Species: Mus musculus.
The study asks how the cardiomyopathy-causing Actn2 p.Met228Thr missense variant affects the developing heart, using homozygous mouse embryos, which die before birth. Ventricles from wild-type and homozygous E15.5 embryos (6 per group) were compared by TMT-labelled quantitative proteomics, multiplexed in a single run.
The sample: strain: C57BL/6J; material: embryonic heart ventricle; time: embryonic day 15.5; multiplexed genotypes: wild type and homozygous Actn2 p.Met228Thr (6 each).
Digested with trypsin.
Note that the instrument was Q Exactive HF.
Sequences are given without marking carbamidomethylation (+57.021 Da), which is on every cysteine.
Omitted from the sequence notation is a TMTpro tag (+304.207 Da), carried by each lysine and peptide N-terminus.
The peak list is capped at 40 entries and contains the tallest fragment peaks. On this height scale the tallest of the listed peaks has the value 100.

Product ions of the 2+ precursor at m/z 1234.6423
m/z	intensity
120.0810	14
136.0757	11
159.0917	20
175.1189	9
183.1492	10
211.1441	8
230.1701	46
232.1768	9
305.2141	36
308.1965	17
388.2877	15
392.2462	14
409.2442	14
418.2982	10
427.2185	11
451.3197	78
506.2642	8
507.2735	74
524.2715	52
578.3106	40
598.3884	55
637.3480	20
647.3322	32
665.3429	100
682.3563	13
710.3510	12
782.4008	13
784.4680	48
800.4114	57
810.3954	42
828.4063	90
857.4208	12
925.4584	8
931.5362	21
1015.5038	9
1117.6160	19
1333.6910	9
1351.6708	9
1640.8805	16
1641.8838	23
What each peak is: [(451.3197, "y1"), (598.3884, "y2"), (784.4680, "y3"), (931.5362, "y4"), (1117.6160, "y5"), (1333.6910, "y7"), (1640.8805, "y10"), (392.2462, "b1"), (507.2735, "b2"), (578.3106, "b3"), (665.3429, "b4"), (828.4063, "b5"), (925.4584, "b6"), (1351.6708, "b10"), (647.3322, "b4-H2O"), (810.3954, "b5-H2O"), (637.3480, "a4"), (800.4114, "a5"), (183.1492, "internal PI-CO"), (211.1441, "internal PI"), (308.1965, "internal PPI"), (409.2442, "internal PPIT"), (427.2185, "internal PITD"), (524.2715, "internal PPITD"), (710.3510, "internal PPITDW"), (120.0810, "imm(F)"), (136.0757, "imm(Y)"), (159.0917, "imm(W)"), (305.2141, "cleaved tag"), (1641.8838, "y10 13C")]
First choice: SDASYPPITDWFWFK (prob. 0.99)
Chemical formula: C108[13C]14H168N20[15N]4O30
Calculated monoisotopic mass: 2467.2709 Da
Intensity explained: 87%